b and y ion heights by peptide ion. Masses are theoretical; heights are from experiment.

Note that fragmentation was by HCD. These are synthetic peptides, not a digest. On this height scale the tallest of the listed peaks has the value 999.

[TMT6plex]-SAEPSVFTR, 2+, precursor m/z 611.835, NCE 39
175.119; 999 "y1",
276.167; 140 "y2",
317.202; 370 "b1",
353.698; 20 "y6^2",
388.239; 330 "b2",
423.235; 90 "y3",
517.282; 939 "b3",
522.303; 50 "y4",
609.336; 30 "y5",
614.335; 60 "b4",
701.367; 470 "b5",
706.388; 729 "y6",
800.435; 340 "b6",
835.431; 60 "y7",
906.468; 110 "y8",
947.504; 90 "b7"

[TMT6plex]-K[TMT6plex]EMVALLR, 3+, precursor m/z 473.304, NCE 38
175.119; 819 "y1",
288.203; 70 "y2",
294.218; 80 "b1^2",
358.739; 260 "b2^2",
401.287; 50 "y3",
424.259; 280 "b3^2",
472.324; 100 "y4",
473.793; 509 "b4^2",
509.312; 999 "b5^2",
565.854; 350 "b6^2",
571.393; 100 "y5",
622.396; 100 "b7^2",
702.433; 110 "y6",
831.476; 90 "y7",
847.511; 10 "b3",
946.580; 30 "b4",
1017.617; 30 "b5",
1130.701; 10 "b6"

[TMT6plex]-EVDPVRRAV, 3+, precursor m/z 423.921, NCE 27
349.227; 999 "y6^2",
359.213; 20 "b1",
458.281; 20 "b2",
501.326; 10 "y4",
573.308; 440 "b3"

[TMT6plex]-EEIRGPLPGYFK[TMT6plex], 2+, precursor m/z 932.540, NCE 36
359.213; 190 "b1",
376.276; 549 "y1",
488.255; 400 "b2",
512.803; 20 "b7^2",
523.344; 310 "y2",
561.329; 30 "b8^2",
589.840; 40 "b9^2",
601.339; 180 "b3",
632.374; 100 "y9^2",
671.372; 60 "b10^2",
686.407; 120 "y3",
688.916; 669 "y10^2",
743.429; 90 "y4",
744.906; 110 "b11^2",
753.438; 310 "y11^2",
757.441; 260 "b4",
814.462; 100 "b5",
840.482; 999 "y5",
911.515; 140 "b6",
953.566; 70 "y6",
1024.599; 210 "b7",
1050.619; 140 "y7",
1107.640; 480 "y8",
1178.673; 70 "b9",
1263.741; 40 "y9",
1341.736; 80 "b10",
1376.825; 70 "y10",
1505.868; 90 "y11"

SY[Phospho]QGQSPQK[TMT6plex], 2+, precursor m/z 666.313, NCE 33
331.069; 310 "b2",
376.276; 240 "y1",
459.128; 250 "b3",
501.283; 60 "y7^2",
504.334; 70 "y2",
516.149; 140 "b4",
601.387; 999 "y3",
644.208; 50 "b5",
688.419; 569 "y4",
731.240; 60 "b6",
816.478; 80 "y5",
873.499; 260 "y6"

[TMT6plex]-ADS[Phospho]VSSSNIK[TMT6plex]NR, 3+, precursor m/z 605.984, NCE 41
175.119; 999 "y1",
289.162; 130 "y2",
301.207; 519 "b1",
380.256; 60 "y4^2",
416.234; 619 "b2",
437.277; 40 "y5^2",
480.793; 100 "y6^2",
524.309; 60 "y7^2",
567.825; 130 "y8^2",
617.359; 60 "y9^2",
646.420; 70 "y3",
873.547; 50 "y5",
1047.611; 60 "y7",
1134.643; 120 "y8"